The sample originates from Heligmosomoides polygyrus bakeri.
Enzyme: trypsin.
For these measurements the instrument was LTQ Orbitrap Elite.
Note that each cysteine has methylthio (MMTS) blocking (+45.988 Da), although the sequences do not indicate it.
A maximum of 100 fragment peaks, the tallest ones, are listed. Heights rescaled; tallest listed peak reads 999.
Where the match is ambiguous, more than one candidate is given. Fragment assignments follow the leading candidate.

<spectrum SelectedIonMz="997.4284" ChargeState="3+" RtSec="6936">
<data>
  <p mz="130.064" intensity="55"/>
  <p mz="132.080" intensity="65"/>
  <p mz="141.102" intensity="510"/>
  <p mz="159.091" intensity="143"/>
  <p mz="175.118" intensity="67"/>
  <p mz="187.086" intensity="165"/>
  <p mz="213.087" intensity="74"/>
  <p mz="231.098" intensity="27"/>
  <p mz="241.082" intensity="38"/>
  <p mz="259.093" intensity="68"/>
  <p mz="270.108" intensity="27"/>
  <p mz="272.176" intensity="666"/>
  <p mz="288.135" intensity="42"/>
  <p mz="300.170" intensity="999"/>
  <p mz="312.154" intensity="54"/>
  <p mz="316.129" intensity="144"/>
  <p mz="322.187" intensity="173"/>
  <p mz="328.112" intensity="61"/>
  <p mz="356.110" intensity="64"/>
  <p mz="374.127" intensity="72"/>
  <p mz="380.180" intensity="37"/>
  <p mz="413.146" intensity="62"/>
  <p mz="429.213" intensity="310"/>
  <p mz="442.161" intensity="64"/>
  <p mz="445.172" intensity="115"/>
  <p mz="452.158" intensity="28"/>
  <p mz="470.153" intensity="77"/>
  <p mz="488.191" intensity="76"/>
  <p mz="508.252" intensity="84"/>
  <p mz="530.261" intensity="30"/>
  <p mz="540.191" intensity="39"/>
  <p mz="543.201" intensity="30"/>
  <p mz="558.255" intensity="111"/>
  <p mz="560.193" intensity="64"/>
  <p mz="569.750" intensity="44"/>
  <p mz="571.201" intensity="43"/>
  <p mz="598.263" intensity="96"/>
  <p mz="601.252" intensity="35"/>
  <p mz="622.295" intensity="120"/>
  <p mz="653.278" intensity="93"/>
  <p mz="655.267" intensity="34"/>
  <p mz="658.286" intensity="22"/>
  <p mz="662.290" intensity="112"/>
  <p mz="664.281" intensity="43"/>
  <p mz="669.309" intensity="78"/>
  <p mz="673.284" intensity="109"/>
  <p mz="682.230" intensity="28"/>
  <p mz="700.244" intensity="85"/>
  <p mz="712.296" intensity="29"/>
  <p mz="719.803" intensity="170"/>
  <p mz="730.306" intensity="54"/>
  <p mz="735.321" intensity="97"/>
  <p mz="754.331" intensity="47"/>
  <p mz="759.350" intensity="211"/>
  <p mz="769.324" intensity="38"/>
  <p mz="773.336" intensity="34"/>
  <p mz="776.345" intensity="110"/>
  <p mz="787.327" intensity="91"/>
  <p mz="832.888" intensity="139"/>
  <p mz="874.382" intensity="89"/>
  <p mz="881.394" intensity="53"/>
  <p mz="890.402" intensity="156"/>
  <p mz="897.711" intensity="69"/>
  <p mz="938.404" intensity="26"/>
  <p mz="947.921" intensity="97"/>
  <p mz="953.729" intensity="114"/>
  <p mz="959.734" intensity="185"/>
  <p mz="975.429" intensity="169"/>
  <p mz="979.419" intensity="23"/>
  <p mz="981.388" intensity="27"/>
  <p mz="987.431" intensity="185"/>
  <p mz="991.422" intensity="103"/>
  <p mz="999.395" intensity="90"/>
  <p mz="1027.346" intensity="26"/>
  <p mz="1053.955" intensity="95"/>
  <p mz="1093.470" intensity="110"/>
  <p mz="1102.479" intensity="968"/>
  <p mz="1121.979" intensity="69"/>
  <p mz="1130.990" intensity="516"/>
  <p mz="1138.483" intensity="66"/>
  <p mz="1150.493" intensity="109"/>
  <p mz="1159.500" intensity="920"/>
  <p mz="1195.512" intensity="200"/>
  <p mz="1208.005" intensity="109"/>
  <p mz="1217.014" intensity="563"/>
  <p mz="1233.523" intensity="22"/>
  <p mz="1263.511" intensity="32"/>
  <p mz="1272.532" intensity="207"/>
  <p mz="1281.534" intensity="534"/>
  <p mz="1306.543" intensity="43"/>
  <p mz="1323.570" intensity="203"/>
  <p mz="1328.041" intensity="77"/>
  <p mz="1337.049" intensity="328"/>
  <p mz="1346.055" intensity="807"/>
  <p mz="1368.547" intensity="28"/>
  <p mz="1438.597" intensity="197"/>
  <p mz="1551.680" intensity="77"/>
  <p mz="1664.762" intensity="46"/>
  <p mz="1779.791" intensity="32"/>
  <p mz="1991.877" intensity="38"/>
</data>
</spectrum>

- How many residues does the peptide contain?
  It contains 26 residues.

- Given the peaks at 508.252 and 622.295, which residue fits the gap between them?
  The observed gap, 114.043, agrees with the residue mass of asparagine (N), 114.043.

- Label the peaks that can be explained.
  m/z 300.170: b(2)
m/z 1102.479: y(19)++
m/z 1159.500: y(21)++
m/z 1346.055: y(24)++
m/z 272.176: a(2)
m/z 1217.014: y(22)++
m/z 1281.534: y(23)++
m/z 1130.990: y(20)++
m/z 1337.049: y(24)-H2O++
m/z 429.213: b(3)
m/z 759.350: y(6)
m/z 1272.532: y(23)-H2O++
m/z 1323.570: y(11)
m/z 1195.512: y(10)
m/z 1438.597: y(12)
m/z 987.431: y(17)-H2O++
m/z 959.734: y(25)+++
m/z 322.187: y(2)
m/z 719.803: y(12)++
m/z 975.429: y(8)
m/z 890.402: y(15)++
m/z 316.129: int. WE
m/z 159.091: imm(W)
m/z 832.888: y(14)++
m/z 622.295: y(5)
m/z 445.172: int. WEE
m/z 662.290: y(11)++
m/z 558.255: b(4)
m/z 776.345: y(13)++
m/z 1093.470: y(19)-H2O++
m/z 673.284: b(5)
m/z 1150.493: y(21)-H2O++
m/z 1208.005: y(22)-H2O++
m/z 991.422: precursor-H2O+++
m/z 947.921: y(16)++
m/z 598.263: y(10)++
m/z 1053.955: y(18)++
m/z 653.278: y(11)-H2O++
m/z 787.327: b(7)
m/z 874.382: y(7)
m/z 508.252: y(4)
m/z 669.309: int. PDDLLD
m/z 1551.680: y(13)
m/z 213.087: int. PD
m/z 897.711: y(24)+++
m/z 1121.979: y(20)-H2O++
m/z 259.093: int. EE
m/z 175.118: y(1)
m/z 1138.483: y(9)
m/z 328.112: int. DPD
m/z 730.306: b(6)
m/z 881.394: y(15)-H2O++
m/z 1664.762: y(14)
m/z 569.750: y(9)++
m/z 1306.543: y(11)-NH3
m/z 288.135: int. WE-CO
m/z 540.191: int. PDPDD
m/z 1991.877: y(17)
m/z 241.082: int. EE-H2O
m/z 380.180: y(6)++
m/z 655.267: b(5)-H2O
m/z 1779.791: y(15)
m/z 530.261: a(4)
m/z 712.296: b(6)-H2O
m/z 270.108: int. GPD
m/z 231.098: int. EE-CO
m/z 981.388: b(9)-H2O

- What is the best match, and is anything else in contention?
  LWEEDGGPDPDDLLDQGYTDHNGEFR 99%